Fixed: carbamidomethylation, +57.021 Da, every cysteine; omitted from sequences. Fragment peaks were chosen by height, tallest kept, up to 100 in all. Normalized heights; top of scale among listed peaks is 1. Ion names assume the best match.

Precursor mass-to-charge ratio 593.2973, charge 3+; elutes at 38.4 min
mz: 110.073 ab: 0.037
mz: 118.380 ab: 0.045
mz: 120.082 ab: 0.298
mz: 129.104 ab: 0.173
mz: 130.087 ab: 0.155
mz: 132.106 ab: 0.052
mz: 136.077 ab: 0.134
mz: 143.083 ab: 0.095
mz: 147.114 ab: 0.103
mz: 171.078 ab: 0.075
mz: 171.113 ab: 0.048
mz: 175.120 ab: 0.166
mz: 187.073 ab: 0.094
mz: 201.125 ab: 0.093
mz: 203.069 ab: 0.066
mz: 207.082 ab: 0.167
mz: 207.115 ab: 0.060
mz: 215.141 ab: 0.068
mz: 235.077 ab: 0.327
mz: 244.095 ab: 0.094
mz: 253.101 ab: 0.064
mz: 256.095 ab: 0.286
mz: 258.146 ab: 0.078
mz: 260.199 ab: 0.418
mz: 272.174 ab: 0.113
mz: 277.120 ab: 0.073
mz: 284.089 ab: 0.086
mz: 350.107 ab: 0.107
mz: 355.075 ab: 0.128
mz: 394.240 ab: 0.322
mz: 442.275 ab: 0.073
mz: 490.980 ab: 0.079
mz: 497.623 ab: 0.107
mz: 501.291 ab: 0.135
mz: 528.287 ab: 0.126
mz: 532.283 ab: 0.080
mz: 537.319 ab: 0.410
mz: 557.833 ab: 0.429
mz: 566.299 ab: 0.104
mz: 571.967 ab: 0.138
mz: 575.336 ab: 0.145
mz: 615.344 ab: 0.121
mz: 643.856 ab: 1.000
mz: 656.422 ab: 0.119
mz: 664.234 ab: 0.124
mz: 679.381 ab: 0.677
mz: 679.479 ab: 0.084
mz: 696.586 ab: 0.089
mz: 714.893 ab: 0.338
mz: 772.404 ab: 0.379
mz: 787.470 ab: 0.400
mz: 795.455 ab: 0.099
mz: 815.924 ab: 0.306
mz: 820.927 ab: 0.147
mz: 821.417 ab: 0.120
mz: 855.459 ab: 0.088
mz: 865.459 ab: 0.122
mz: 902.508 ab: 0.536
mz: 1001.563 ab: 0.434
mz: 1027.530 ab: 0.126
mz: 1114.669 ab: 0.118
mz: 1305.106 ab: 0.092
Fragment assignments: y1-H2O 129.104, y1-NH3 130.087, int AA 143.083, y1 147.114, b2-CH4SO 171.078, int DA 187.073, int SD 203.069, a2 207.082, b2 235.077, int AGD 244.095, y2 260.199, b3 350.107, y6 2+ 394.240, y8 2+ 501.291, y9 2+ 557.833, parent-CH4SO 3+ 571.967, y10 2+ 615.344, y11 2+ 643.856, b7 664.234, y12 2+ 679.381, y13 2+ 714.893, y14 2+ 772.404, y6 787.470, y15 2+ 815.924, y7 902.508, y8 1001.563, y9 1114.669
Interpretation: M[Oxidation]SDAAGDIVDIREEIK
Certainty: 0.99
Molecular formula: C73H124N20O29S | Calculated mass: 1776.8564 Da | Bonds covered: 12 of 15 | Organism: Homo sapiens | Observed mass: 1776.870 Da

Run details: The origin of the sample is Homo sapiens. Enzyme: trypsin. Fragmentation technique: HCD.